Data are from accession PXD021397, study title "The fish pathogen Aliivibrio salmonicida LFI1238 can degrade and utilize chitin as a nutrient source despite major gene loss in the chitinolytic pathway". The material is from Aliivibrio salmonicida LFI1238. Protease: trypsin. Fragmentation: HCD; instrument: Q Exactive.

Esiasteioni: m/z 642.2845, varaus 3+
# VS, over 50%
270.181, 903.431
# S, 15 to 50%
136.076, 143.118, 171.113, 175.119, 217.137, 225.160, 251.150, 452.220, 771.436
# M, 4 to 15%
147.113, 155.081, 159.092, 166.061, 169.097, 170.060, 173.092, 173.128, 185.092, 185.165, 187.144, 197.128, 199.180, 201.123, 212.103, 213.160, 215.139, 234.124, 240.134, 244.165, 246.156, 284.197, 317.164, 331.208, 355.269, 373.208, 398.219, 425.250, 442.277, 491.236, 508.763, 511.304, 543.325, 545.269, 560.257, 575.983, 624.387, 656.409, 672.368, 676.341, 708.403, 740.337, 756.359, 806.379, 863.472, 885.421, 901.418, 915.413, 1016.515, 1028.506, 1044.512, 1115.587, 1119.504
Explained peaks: {"y1": 175.119, "y5": 756.359, "y8": 1119.504, "y8^2": 560.257, "a2": 217.137, "imm(Y)": 136.076, "imm(W)": 159.092}
First choice: MIEM(ox)GIDPEHMTWYR - tentative, 45% / M(ox)IEMGIDPEHMTWYR - speculative, 15%
The doubt is over which residue is modified.
Neutral mass: 1923.832 Da